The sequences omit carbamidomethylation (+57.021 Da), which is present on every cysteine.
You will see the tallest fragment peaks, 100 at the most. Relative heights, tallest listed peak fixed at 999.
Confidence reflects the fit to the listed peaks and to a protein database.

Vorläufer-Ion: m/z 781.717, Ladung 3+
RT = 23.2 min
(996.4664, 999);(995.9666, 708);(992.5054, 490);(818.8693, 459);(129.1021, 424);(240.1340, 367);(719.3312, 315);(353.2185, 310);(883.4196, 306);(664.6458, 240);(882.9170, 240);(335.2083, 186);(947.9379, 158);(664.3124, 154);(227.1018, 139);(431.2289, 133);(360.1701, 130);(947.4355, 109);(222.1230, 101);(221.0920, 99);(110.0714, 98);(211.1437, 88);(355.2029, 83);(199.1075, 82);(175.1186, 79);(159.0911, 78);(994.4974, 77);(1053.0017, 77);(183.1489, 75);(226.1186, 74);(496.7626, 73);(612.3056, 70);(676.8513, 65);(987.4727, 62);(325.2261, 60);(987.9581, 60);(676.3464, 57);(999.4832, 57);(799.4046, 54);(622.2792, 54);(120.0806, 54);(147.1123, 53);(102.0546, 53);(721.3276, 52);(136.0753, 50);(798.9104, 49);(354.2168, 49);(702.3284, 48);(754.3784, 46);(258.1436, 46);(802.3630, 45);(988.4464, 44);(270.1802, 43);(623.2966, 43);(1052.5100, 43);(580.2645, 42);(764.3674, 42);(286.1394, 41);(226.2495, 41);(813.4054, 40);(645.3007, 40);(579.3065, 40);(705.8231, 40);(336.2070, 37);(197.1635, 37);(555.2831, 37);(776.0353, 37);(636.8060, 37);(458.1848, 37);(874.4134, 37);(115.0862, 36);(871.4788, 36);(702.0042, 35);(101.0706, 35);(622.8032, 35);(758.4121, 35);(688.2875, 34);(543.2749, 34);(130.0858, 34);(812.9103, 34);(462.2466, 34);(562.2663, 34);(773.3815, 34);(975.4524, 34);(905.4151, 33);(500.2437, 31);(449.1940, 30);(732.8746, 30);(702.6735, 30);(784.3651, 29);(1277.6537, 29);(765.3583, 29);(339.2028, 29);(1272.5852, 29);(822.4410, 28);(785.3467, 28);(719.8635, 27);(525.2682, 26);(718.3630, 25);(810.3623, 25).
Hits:
- [Gln->pyro-Glu]-QKLPEKPERFDSWPCVMGR | 99%
Modified residues: cyclisation to pyroglutamate on the N-terminus
Calculated mass: 2342.1300 Da
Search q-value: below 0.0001
Precursor neutral mass: 2342.129 Da
Interpreted peaks: 101.0706: imm(Q) | 102.0546: imm(E) | 120.0806: imm(F) | 159.0911: imm(W) | 175.1186: y1 | 222.1230: b2-H2O | 240.1340: b2 | 325.2261: a3 | 335.2083: b3-H2O | 353.2185: b3 | 360.1701: y6++ | 462.2466: y4 | 579.3065: b5 | 622.2792: y5 | 645.3007: internal PERFD | 664.3124: y16+++ | 664.6458: y16+++ iso1 | 676.3464: b11++ | 676.8513: b11++ iso1 | 702.0042: y17+++ | 705.8231: y11++ | 719.3312: y6 | 719.8635: b12++ | 776.0353: prec-NH3+++ | 810.3623: y13-NH3++ | 812.9103: b13++ | 813.4054: b13++ iso1 | 818.8693: y13++ | 874.4134: y14-NH3++ | 882.9170: y14++ | 883.4196: y14++ iso1 | 905.4151: y7 | 947.4355: y15++ | 947.9379: y15++ iso1 | 995.9666: y16++ | 996.4664: y16++ iso1 | 1052.5100: y17++

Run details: The protease used was trypsin. The mass spectrometer was Orbitrap Exploris 480.